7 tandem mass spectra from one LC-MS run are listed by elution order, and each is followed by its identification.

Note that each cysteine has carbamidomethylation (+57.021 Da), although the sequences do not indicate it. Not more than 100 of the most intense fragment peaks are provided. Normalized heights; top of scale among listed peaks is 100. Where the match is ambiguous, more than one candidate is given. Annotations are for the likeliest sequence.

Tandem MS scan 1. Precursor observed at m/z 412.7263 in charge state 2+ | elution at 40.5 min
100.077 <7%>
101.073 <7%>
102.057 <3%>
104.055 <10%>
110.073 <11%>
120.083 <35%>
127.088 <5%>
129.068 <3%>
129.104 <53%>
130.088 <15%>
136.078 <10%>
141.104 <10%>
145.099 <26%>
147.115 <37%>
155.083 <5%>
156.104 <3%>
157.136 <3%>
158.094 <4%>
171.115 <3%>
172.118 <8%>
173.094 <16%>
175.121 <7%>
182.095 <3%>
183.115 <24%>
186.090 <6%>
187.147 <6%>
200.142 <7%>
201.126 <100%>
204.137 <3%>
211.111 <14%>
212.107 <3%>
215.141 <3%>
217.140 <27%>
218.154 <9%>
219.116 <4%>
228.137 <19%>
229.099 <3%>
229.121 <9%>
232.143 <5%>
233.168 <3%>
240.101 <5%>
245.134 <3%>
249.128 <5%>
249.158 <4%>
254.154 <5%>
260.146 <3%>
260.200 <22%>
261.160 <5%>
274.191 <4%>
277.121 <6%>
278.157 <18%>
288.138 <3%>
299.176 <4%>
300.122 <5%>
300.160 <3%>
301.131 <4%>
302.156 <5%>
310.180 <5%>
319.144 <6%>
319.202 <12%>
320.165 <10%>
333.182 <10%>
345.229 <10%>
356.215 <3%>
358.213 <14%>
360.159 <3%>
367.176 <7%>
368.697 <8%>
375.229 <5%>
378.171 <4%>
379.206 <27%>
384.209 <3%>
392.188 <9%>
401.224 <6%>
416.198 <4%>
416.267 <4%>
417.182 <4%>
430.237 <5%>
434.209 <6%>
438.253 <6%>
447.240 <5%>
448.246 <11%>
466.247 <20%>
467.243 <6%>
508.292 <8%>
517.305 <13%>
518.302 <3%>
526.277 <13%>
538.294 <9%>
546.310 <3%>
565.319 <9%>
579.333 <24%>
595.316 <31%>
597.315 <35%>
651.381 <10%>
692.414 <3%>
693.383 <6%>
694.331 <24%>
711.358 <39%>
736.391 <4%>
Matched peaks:
| m/z | ion |
|---|---|
| 147.115 | y1 |
| 278.157 | y2 |
| 379.206 | y3 |
| 526.277 | y4 |
| 597.315 | y5 |
| 711.358 | y6 |
| 228.137 | b2 |
| 299.176 | b3 |
| 129.104 | y1-H2O |
| 130.088 | y1-NH3 |
| 260.146 | y2-H2O |
| 694.331 | y6-NH3 |
| 211.111 | b2-NH3 |
| 200.142 | a2 |
| 302.156 | internal-AFT-H2O |
| 320.165 | internal-AFT |
| 434.209 | internal-NAFT |
| 104.055 | M immonium |
| 120.083 | F immonium |
Sequences that fit:
#1 LNAFTMK 0.99
Chemical formula: C37H61N9O10S
Calculated mass: 823.4262 Da
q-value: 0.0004
Neutral mass: 823.438 Da

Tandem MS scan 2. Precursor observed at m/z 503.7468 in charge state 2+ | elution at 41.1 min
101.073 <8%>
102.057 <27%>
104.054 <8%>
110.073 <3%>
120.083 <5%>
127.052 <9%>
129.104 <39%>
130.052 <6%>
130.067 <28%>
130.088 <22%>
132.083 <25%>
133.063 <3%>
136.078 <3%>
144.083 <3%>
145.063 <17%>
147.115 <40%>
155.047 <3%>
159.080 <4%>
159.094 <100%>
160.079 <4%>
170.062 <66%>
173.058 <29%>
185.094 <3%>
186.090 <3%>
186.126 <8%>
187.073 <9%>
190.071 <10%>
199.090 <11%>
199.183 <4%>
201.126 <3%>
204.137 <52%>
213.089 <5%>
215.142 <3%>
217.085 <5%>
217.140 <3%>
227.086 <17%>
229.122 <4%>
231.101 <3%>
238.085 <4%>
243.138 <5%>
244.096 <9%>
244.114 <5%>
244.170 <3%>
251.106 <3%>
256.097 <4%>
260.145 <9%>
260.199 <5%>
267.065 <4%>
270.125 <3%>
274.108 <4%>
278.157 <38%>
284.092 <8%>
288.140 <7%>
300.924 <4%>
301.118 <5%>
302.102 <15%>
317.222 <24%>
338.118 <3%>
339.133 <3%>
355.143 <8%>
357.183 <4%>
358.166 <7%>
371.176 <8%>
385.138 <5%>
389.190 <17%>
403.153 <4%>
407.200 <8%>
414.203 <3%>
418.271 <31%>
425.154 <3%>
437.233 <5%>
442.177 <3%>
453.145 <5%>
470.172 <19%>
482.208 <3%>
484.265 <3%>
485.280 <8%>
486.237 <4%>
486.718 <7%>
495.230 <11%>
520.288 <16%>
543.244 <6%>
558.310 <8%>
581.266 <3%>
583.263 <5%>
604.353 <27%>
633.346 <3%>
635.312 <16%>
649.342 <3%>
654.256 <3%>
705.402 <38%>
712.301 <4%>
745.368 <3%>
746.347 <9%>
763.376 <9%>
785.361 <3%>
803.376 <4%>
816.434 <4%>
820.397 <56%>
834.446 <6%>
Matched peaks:
| m/z | ion |
|---|---|
| 147.115 | y1 |
| 278.157 | y2 |
| 407.200 | y3 |
| 520.288 | y4 |
| 635.312 | y5 |
| 763.376 | y6 |
| 820.397 | y7 |
| 244.114 | b2 |
| 129.104 | y1-H2O |
| 130.088 | y1-NH3 |
| 260.145 | y2-H2O |
| 389.190 | y3-H2O |
| 745.368 | y6-H2O |
| 746.347 | y6-NH3 |
| 803.376 | y7-NH3 |
| 355.143 | b3-NH3 |
| 470.172 | b4-NH3 |
| 583.263 | b5-NH3 |
| 712.301 | b6-NH3 |
| 495.230 | parent-NH3++ |
| 301.118 | internal-GQD |
| 357.183 | internal-QDL |
| 358.166 | internal-DLE |
| 414.203 | internal-GQDL |
| 101.073 | Q immonium |
| 102.057 | E immonium |
| 104.054 | M immonium |
| 159.094 | W immonium |
Sequences that fit:
#1 WGQDLEMK 0.90
Chemical formula: C44H67N11O14S
Calculated mass: 1005.4590 Da
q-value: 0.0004
Neutral mass: 1005.479 Da

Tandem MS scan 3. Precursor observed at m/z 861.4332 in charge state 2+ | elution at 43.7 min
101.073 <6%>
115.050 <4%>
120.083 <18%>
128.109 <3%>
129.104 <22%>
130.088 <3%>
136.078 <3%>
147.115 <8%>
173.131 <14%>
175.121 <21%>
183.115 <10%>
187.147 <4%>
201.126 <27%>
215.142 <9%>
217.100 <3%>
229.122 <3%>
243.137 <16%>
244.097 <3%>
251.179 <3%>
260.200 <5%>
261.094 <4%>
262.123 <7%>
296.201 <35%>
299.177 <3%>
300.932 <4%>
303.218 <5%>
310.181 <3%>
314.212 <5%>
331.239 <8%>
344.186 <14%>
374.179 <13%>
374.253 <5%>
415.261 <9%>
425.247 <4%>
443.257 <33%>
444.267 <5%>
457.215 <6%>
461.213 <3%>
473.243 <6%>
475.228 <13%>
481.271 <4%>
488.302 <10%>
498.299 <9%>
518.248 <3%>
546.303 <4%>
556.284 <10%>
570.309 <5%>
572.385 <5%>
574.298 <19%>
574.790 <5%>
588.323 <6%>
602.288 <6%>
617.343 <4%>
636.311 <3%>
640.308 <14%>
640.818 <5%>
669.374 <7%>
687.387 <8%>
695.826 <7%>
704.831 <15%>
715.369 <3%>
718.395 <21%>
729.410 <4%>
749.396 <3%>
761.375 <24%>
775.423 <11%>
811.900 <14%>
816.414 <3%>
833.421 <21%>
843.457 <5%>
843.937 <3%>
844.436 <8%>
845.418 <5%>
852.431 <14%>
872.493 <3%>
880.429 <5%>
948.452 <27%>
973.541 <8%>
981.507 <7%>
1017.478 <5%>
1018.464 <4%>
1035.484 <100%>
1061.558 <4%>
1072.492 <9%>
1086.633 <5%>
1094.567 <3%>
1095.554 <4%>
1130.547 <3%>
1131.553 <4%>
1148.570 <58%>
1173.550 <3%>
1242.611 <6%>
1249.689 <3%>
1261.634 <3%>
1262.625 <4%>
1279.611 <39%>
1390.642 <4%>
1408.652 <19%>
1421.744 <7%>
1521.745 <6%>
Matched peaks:
| m/z | ion |
|---|---|
| 175.121 | y1 |
| 303.218 | y2 |
| 374.253 | y3 |
| 488.302 | y4 |
| 617.343 | y5 |
| 718.395 | y6 |
| 833.421 | y7 |
| 948.452 | y8 |
| 1035.484 | y9 |
| 518.248 | y9++ |
| 1148.570 | y10 |
| 574.790 | y10++ |
| 1279.611 | y11 |
| 640.308 | y11++ |
| 1408.652 | y12 |
| 704.831 | y12++ |
| 1521.745 | y13 |
| 761.375 | y13++ |
| 811.900 | y14++ |
| 201.126 | b2 |
| 314.212 | b3 |
| 443.257 | b4 |
| 574.298 | b5 |
| 687.387 | b6 |
| 1017.478 | y9-H2O |
| 1018.464 | y9-NH3 |
| 1131.553 | y10-NH3 |
| 1390.642 | y12-H2O |
| 695.826 | y12-H2O++ |
| 183.115 | b2-H2O |
| 296.201 | b3-H2O |
| 425.247 | b4-H2O |
| 556.284 | b5-H2O |
| 669.374 | b6-H2O |
| 173.131 | a2 |
| 415.261 | a4 |
| 546.303 | a5 |
| 852.431 | parent-H2O++ |
| 187.147 | internal-TL-CO |
| 215.142 | internal-TL |
| 243.137 | internal-LE |
| 244.097 | internal-EN |
| 261.094 | internal-EM |
| 344.186 | internal-TLE |
| 374.179 | internal-LEM |
| 461.213 | internal-EMLS |
| 475.228 | internal-TLEM |
Sequences that fit:
#1 VTLEMLSDDTENAKR 0.99
Chemical formula: C70H120N20O28S
Calculated mass: 1720.8302 Da
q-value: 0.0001
Neutral mass: 1720.852 Da

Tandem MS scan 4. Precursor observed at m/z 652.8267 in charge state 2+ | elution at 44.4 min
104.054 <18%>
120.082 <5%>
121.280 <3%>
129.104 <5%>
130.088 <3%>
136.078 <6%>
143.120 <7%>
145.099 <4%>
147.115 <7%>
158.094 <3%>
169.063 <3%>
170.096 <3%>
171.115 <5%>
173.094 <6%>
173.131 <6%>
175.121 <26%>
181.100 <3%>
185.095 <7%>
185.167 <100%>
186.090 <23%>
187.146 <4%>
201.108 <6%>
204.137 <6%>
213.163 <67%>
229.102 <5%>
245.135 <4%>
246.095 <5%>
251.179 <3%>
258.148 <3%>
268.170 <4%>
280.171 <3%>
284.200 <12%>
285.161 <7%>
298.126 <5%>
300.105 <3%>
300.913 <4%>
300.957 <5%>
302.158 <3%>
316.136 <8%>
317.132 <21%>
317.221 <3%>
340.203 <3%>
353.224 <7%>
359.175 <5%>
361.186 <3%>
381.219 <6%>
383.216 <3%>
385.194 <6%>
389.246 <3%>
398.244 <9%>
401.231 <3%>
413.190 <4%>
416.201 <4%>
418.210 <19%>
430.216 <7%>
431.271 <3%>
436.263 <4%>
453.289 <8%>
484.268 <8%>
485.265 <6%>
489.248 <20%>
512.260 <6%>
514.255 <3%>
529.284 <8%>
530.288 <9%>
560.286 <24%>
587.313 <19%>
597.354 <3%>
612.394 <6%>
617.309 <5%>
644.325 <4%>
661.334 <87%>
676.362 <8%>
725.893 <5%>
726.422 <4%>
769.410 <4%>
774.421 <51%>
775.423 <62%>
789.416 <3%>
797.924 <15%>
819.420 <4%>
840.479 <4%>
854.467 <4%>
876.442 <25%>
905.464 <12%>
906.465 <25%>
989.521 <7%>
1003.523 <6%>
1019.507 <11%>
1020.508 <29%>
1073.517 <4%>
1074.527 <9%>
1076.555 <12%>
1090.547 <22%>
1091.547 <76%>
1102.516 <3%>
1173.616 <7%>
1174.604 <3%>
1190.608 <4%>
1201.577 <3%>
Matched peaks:
| m/z | ion |
|---|---|
| 147.115 | y1 |
| 389.246 | y3 |
| 819.420 | y7 |
| 876.442 | y8 |
| 989.521 | y9 |
| 1076.555 | y10 |
| 1173.616 | y11 |
| 587.313 | y11++ |
| 229.102 | b2 |
| 316.136 | b3 |
| 129.104 | y1-H2O |
| 130.088 | y1-NH3 |
| 258.148 | y2-H2O |
| 430.216 | y8-NH3++ |
| 298.126 | b3-H2O |
| 201.108 | a2 |
| 644.325 | parent-NH3++ |
| 104.054 | M immonium |
Sequences that fit:
#1 MPSIGTAEELEK 0.90
Chemical formula: C55H93N13O21S
Calculated mass: 1303.6330 Da
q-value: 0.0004
Neutral mass: 1303.639 Da
Apparently also in the isolation window: LVANMITAAGADR [z=2] - y1 175.121, b2 213.163, b3 284.200, y3 361.186, b4 398.244, y4 418.210, y5 489.248, b5 529.284, y6 560.286, y7 661.334, y8 774.421, y9 905.464, y10 1019.507, y11 1090.547

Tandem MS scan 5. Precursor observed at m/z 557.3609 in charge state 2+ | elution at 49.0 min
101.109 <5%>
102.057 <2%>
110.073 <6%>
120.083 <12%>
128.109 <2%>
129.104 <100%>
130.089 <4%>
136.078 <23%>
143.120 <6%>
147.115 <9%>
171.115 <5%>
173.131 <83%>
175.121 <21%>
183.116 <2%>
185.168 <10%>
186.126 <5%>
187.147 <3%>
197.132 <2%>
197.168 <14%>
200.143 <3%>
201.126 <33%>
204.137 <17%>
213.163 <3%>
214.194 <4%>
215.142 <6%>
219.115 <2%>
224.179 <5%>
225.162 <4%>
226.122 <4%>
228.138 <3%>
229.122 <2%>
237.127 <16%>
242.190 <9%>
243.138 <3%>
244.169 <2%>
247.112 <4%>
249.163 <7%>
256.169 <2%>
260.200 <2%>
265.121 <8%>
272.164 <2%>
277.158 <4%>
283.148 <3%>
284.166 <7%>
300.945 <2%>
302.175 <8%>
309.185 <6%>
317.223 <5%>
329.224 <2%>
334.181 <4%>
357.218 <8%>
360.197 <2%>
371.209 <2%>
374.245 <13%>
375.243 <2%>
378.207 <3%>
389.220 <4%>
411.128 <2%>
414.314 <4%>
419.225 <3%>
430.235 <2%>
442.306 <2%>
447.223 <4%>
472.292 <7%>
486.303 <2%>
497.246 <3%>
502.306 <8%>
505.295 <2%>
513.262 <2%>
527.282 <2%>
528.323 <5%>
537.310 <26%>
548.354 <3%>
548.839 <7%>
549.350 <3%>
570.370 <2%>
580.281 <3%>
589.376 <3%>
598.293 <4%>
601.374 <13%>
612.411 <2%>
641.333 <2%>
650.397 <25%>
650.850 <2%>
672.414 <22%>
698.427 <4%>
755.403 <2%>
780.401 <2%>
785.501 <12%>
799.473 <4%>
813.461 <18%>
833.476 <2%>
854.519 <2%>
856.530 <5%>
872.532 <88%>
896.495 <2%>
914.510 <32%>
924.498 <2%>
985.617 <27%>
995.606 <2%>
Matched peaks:
| m/z | ion |
|---|---|
| 175.121 | y1 |
| 389.220 | y3 |
| 502.306 | y4 |
| 601.374 | y5 |
| 672.414 | y6 |
| 785.501 | y7 |
| 872.532 | y8 |
| 985.617 | y9 |
| 242.190 | b2 |
| 329.224 | b3 |
| 442.306 | b4 |
| 612.411 | b6 |
| 371.209 | y3-H2O |
| 854.519 | y8-H2O |
| 224.179 | b2-H2O |
| 225.162 | b2-NH3 |
| 101.109 | a1 |
| 214.194 | a2 |
| 414.314 | a4 |
| 548.354 | parent-H2O++ |
| 272.164 | internal-SLA |
Sequences that fit:
#1 KISLAVLVDR 0.99
Chemical formula: C50H92N14O14
Calculated mass: 1112.6917 Da
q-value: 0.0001
Neutral mass: 1112.707 Da

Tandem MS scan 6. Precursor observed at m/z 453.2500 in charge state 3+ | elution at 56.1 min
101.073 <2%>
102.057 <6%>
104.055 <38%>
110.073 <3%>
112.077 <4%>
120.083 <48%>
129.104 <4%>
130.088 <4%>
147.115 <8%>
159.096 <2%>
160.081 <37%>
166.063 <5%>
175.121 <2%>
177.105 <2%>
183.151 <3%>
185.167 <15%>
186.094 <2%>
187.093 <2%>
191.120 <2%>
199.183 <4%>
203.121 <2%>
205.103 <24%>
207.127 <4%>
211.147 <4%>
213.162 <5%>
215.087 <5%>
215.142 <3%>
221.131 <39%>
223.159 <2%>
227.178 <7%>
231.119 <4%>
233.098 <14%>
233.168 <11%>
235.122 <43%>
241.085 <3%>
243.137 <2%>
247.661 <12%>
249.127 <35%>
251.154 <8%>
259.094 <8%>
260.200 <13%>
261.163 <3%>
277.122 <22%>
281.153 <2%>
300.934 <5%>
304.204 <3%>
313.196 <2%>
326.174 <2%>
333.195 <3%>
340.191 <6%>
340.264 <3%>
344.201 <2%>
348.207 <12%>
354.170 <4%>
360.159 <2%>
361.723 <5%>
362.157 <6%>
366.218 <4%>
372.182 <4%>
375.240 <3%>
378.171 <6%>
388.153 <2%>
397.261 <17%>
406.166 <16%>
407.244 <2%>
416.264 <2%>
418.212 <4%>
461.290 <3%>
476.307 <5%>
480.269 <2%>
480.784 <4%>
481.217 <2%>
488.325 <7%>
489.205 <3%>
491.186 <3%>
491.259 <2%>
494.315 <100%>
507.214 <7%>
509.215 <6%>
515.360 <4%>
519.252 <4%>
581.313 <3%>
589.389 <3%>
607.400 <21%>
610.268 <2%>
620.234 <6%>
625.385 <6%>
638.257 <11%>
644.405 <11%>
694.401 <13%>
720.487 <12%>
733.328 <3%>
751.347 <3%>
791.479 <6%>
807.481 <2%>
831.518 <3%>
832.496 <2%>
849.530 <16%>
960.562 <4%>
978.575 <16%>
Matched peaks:
| m/z | ion |
|---|---|
| 147.115 | y1 |
| 260.200 | y2 |
| 397.261 | y3 |
| 494.315 | y4 |
| 247.661 | y4++ |
| 607.400 | y5 |
| 304.204 | y5++ |
| 720.487 | y6 |
| 849.530 | y7 |
| 978.575 | y8 |
| 233.098 | b2 |
| 509.215 | b4 |
| 638.257 | b5 |
| 751.347 | b6 |
| 129.104 | y1-H2O |
| 130.088 | y1-NH3 |
| 476.307 | y4-H2O |
| 831.518 | y7-H2O |
| 832.496 | y7-NH3 |
| 416.264 | y7-H2O++ |
| 960.562 | y8-H2O |
| 480.784 | y8-H2O++ |
| 215.087 | b2-H2O |
| 362.157 | b3-H2O |
| 733.328 | b6-H2O |
| 205.103 | a2 |
| 481.217 | a4 |
| 183.151 | internal-LP-CO |
| 199.183 | internal-IL-CO |
| 207.127 | internal-PH-CO |
| 211.147 | internal-LP |
| 215.142 | internal-EI-CO |
| 221.131 | internal-TF-CO |
| 223.159 | internal-HL-CO |
| 227.178 | internal-IL |
| 235.122 | internal-PH |
| 241.085 | internal-EE-H2O |
| 243.137 | internal-EI |
| 249.127 | internal-TF |
| 251.154 | internal-HL |
| 259.094 | internal-EE |
| 277.122 | internal-FE |
| 348.207 | internal-LPH |
| 354.170 | internal-EEI-H2O |
| 360.159 | internal-TFE-H2O |
| 372.182 | internal-EEI |
| 378.171 | internal-TFE |
| 388.153 | internal-FEE-H2O |
| 406.166 | internal-FEE |
| 461.290 | internal-ILPH |
| 507.214 | internal-TFEE |
| 519.252 | internal-FEEI |
| 102.057 | E immonium |
| 104.055 | M immonium |
| 110.073 | H immonium |
| 120.083 | F immonium |
Sequences that fit:
#1 MTFEEILPHLK 0.99
Chemical formula: C63H100N14O17S
Calculated mass: 1356.7112 Da
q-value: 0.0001
Neutral mass: 1356.728 Da

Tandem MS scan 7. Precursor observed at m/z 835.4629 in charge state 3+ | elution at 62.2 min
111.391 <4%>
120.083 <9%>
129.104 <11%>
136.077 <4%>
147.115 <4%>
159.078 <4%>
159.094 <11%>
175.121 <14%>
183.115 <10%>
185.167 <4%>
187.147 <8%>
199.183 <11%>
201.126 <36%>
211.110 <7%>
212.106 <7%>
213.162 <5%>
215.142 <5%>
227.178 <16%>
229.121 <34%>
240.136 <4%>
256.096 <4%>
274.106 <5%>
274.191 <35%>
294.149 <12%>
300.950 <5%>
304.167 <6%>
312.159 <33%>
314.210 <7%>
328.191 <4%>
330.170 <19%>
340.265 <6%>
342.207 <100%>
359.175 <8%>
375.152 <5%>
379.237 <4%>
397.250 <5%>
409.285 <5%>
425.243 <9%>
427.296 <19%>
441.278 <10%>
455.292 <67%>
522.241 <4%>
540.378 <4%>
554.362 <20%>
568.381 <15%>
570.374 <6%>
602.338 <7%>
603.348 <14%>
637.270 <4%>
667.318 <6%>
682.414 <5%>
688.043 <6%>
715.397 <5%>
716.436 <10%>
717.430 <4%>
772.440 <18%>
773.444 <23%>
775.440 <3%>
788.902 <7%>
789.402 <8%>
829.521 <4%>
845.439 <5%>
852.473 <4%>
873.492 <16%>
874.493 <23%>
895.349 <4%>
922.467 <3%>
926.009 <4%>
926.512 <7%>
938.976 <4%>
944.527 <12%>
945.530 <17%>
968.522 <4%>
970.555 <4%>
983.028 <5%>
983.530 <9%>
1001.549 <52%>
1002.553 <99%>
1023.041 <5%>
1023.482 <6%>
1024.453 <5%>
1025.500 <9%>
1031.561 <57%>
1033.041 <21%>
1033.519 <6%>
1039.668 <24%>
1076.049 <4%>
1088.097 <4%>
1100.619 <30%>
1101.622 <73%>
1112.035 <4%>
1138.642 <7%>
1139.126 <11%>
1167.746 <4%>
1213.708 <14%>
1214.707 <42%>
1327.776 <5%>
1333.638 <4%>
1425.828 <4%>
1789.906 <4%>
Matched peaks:
| m/z | ion |
|---|---|
| 175.121 | y1 |
| 274.191 | y2 |
| 603.348 | y5 |
| 716.436 | y6 |
| 829.521 | y7 |
| 1039.668 | y9 |
| 1167.746 | y10 |
| 1425.828 | y12 |
| 852.473 | y14++ |
| 926.009 | y15++ |
| 983.028 | y16++ |
| 1031.561 | y17++ |
| 1088.097 | y18++ |
| 229.121 | b2 |
| 330.170 | b3 |
| 1023.041 | y17-NH3++ |
| 211.110 | b2-H2O |
| 312.159 | b3-H2O |
| 425.243 | b4-H2O |
| 201.126 | a2 |
| 314.210 | internal-VTL |
| 328.191 | internal-LDV |
| 340.265 | internal-LLI |
| 359.175 | internal-PNF |
| 522.241 | internal-PNFY |
| 637.270 | internal-PNFYD |
| 120.083 | F immonium |
| 136.077 | Y immonium |
| 926.512 | y15++ iso1 |
| 983.530 | y16++ iso1 |
Sequences that fit:
#1 EVTLPNFYDEEKPLLITLDVR 0.99
Chemical formula: C115H182N26O36
Calculated mass: 2503.3210 Da
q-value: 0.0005
Neutral mass: 2503.367 Da
Apparently also in the isolation window: IDLIIVGATGLNAIER [z=2] - y2 304.167, b3 342.207, b4 455.292, b5 568.381, y7 772.440, y8 873.492, y9 944.527, y10 1001.549, y11 1100.619, y12 1213.708

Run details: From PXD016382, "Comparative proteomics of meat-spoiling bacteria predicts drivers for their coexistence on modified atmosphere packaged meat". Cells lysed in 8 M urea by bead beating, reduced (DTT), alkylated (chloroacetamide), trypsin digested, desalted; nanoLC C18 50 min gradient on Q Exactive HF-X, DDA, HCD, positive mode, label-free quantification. Enzyme: trypsin. Peptides were fragmented with HCD and the spectra were recorded on Q Exactive HF-X.